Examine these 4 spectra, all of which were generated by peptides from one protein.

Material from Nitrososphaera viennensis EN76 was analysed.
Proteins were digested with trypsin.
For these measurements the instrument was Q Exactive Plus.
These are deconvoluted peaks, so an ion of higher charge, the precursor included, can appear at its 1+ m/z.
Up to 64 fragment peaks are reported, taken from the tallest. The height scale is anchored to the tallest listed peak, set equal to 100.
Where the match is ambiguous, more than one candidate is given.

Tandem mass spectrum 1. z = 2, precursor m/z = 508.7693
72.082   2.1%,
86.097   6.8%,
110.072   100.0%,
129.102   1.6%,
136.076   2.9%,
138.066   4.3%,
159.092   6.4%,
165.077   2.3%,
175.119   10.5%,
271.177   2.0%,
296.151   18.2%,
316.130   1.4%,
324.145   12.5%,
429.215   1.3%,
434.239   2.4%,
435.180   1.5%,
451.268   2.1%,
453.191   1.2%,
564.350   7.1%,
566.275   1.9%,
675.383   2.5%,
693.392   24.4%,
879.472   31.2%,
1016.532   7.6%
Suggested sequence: HWELYIR
Conf.: high, 99%
Next best: none found
Peak identities:
* 86.097 = L/I immonium
* 110.072 = H immonium
* 136.076 = Y immonium
* 159.092 = W immonium
* 175.119 = y1
* 271.177 = y2-17
* 296.151 = a2
* 316.130 = int. WE
* 324.145 = b2
* 429.215 = int. WEL
* 434.239 = y3-17
* 435.180 = b3-18
* 451.268 = y3
* 453.191 = b3
* 564.350 = y4
* 566.275 = b4
* 675.383 = y5-18
* 693.392 = y5
* 879.472 = y6
* 1016.532 = p

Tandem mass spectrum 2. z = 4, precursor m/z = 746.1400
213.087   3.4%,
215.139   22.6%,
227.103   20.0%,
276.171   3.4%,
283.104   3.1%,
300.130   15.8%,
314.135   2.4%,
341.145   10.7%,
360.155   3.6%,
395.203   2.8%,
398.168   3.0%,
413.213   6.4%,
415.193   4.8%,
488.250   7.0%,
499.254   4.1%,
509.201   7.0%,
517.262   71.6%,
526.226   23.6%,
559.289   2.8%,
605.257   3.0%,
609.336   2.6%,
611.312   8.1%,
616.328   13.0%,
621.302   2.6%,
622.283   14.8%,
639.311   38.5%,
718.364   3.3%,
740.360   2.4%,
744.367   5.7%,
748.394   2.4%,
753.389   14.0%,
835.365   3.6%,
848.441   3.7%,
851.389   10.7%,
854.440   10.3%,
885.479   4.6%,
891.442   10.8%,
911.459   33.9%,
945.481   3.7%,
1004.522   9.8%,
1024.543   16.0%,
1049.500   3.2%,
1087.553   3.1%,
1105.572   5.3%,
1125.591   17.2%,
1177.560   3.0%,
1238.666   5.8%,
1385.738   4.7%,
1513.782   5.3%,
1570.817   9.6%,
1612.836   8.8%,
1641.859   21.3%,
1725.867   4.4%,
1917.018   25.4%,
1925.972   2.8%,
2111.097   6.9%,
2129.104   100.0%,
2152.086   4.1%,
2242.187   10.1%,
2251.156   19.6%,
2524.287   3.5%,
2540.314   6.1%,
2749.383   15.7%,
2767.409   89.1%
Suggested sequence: ITPENGQIPDFKAGQFLTIGTHVPSEGK
Conf.: high, 99%
Next best: none found
Peak identities:
* 213.087 = int. PD
* 215.139 = b2
* 227.103 = int. PE
* 276.171 = int. FK
* 300.130 = int. NGQ
* 314.135 = int. PSE
* 341.145 = int. PEN
* 360.155 = int. PDF
* 395.203 = int. GTHV
* 398.168 = int. PENG
* 413.213 = int. NGQI
* 488.250 = int. PDFK
* 499.254 = y5-18
* 517.262 = y5
* 526.226 = int. PENGQ
* 559.289 = int. PDFKA
* 616.328 = y6
* 639.311 = int. PENGQI
* 740.360 = b7
* 748.394 = y14-18^2
* 753.389 = y7
* 854.440 = y8
* 885.479 = y17^2
* 911.459 = y9
* 1024.543 = y10
* 1125.591 = y11
* 1238.666 = y12
* 1385.738 = y13
* 1570.817 = y15
* 1641.859 = y16
* 1725.867 = b16-18
* 1917.018 = y18
* 2111.097 = b20-17
* 2129.104 = y20
* 2242.187 = y21
* 2524.287 = y24-17
* 2749.383 = y26-18
* 2767.409 = y26

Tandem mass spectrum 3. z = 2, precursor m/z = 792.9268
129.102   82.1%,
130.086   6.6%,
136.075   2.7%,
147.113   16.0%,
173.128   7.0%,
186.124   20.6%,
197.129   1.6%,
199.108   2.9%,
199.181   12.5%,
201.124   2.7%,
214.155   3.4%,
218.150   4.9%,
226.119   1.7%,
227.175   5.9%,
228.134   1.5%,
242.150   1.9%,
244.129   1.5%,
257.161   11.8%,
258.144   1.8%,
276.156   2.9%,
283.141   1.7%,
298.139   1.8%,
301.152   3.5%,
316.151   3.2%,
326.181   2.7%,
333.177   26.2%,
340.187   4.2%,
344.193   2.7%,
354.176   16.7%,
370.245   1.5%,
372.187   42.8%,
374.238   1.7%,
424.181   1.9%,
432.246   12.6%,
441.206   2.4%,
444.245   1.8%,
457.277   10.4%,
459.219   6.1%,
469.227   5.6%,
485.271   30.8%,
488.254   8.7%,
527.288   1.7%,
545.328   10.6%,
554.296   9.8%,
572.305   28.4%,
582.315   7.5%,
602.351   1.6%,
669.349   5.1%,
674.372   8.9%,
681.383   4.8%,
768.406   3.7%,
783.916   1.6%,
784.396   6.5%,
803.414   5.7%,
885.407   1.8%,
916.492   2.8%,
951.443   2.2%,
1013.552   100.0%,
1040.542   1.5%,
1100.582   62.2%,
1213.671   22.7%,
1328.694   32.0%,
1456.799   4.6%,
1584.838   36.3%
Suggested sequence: AGKDLSPLEELVGEK
Conf.: high, 99%
Next best: none found
Peak identities:
* 129.102 = y1-18
* 130.086 = y1-17
* 147.113 = y1
* 173.128 = int. LS-28
* 186.124 = int. GK
* 201.124 = int. LS
* 244.129 = int. KD
* 257.161 = b3
* 258.144 = y2-18
* 276.156 = y2
* 301.152 = int. GKD
* 316.151 = y3-17
* 333.177 = y3
* 340.187 = int. PLE
* 344.193 = a4
* 354.176 = b4-18
* 372.187 = b4
* 432.246 = y4
* 444.245 = int. KDLS
* 457.277 = a5
* 469.227 = int. PLEE
* 485.271 = b5
* 545.328 = y5
* 554.296 = b6-18
* 572.305 = b6
* 582.315 = int. PLEEL
* 674.372 = y6
* 681.383 = int. PLEELV
* 783.916 = p-18^2
* 803.414 = y7
* 916.492 = y8
* 1013.552 = y9
* 1100.582 = y10
* 1213.671 = y11
* 1328.694 = y12
* 1456.799 = y13
* 1584.838 = p

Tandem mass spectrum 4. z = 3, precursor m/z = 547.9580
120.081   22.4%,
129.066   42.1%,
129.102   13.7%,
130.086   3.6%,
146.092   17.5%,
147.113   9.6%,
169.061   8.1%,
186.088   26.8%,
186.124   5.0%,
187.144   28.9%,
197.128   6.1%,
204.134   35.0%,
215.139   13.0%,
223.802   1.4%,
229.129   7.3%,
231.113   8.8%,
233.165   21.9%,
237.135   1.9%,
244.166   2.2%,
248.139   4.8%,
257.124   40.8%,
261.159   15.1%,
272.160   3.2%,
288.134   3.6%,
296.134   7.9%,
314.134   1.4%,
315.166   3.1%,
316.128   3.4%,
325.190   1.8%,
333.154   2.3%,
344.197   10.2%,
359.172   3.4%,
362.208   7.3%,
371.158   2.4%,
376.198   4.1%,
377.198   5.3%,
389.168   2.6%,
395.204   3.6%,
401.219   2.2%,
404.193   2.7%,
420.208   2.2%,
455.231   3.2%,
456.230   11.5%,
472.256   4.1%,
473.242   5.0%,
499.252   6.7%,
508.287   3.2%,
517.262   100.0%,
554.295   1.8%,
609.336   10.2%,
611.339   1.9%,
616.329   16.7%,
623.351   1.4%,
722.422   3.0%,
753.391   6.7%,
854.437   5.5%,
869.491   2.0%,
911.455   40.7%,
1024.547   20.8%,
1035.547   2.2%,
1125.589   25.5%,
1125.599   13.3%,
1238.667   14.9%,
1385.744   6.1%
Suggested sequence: AGQFLTIGTHVPSEGK
Conf.: high, 99%
Next best: none found
Peak identities:
* 120.081 = F immonium
* 129.066 = b2
* 129.102 = y1-18
* 130.086 = y1-17
* 147.113 = y1
* 186.088 = int. GQ
* 186.124 = y2-18
* 187.144 = int. LT-28
* 197.128 = int. VP
* 204.134 = y2
* 215.139 = int. LT
* 229.129 = a3
* 233.165 = int. FL-28
* 237.135 = int. HV
* 257.124 = b3
* 261.159 = int. FL
* 272.160 = int. TIG
* 296.134 = int. GTH
* 314.134 = int. PSE
* 315.166 = y3-18
* 333.154 = int. GQF
* 344.197 = int. FLT-18
* 362.208 = int. FLT
* 371.158 = int. PSEG
* 376.198 = a4
* 377.198 = y7^2
* 395.204 = int. GTHV
* 404.193 = b4
* 420.208 = y4
* 456.230 = y9^2
* 499.252 = y5-18
* 517.262 = y5
* 554.295 = b11-18^2
* 616.329 = y6
* 753.391 = y7
* 854.437 = y8
* 911.455 = y9
* 1024.547 = y10
* 1125.589 = y11
* 1125.599 = b11
* 1238.667 = y12
* 1385.744 = y13

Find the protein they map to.
Putative FAD/NAD(P)-binding oxidoreductase (NVIE_007970, A0A060HP89).

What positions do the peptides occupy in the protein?
ITPENGQIPDFKAGQFLTIGTHVPSEGK (24-51), AGQFLTIGTHVPSEGK (36-51), HWELYIR (68-74), AGKDLSPLEELVGEK (217-231).

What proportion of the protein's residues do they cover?
Sequence coverage is 18% (50 of 280 residues).